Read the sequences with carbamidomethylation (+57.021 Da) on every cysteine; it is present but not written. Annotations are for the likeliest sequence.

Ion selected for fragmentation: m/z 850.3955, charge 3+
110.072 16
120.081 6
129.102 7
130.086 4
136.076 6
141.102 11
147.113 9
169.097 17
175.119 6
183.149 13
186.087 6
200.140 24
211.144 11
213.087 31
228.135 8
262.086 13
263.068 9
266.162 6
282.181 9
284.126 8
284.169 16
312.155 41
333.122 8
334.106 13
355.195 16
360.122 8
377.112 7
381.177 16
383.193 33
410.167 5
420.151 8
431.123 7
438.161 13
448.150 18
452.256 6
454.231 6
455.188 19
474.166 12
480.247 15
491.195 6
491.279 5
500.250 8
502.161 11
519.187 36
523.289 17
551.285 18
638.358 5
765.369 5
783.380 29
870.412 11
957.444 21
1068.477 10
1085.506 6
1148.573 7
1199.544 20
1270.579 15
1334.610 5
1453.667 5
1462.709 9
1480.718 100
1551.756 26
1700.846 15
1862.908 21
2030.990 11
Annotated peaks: 147.11: y1 +K, 284.17: y2 +H, 500.25: y4 +SE, 783.38: y6 +PW, 870.41: y7 +S, 957.44: y8 +S, 1085.51: y9 +Q, 1199.54: y10 +N, 1270.58: y11 +A, 1480.72: y13 +PL, 1551.76: y14 +A, 1862.91: y17 +PDV, 2030.99: y19 +PA, 334.11: b3 +ADM[Oxidation], 448.15: b4 +N, 519.19: b5 +A, 129.10: y1-H2O, 130.09: y1-NH3, 266.16: y2-H2O, 765.37: y6-H2O, 1068.48: y9-NH3, 1462.71: y13-H2O, 431.12: b4-NH3, 455.19: b5-CH4SO, 502.16: b5-NH3, 491.20: a5, 141.10: internal AP-CO, 169.10: internal AP, 183.15: internal PL-CO, 186.09: internal NA, 211.14: internal PL, 213.09: internal PD, 262.09: internal M[Oxidation]N, 263.07: internal DM[Oxidation], 282.18: internal APL, 284.13: internal APD, 312.16: internal PDV, 333.12: internal M[Oxidation]NA, 377.11: internal DM[Oxidation]N, 381.18: internal PAPD, 383.19: internal APDV, 480.25: internal PAPDV, 551.29: internal PAPDVA, 110.07: imm(H)
Shortlist:
1. ADM[Oxidation]NAPAPDVAPLANQSSPWSEHK: 99%
Chemical formula: C109H165N31O38S
Calculated monoisotopic mass: 2548.1653 Da
Measured neutral mass: 2548.165 Da

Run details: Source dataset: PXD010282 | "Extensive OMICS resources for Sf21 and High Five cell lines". Species in the dataset: Spodoptera frugiperda and Trichoplusia ni. Recorded for this sample: strain: Sf21; material: cells; extract: tryptic peptides, high pH reversed-phase prefractionated; method: MaxQuant Andromeda peak list, HCD FTMS. Peptides were produced with trypsin as the protease. Note that fragments of known charge are reported as if singly charged.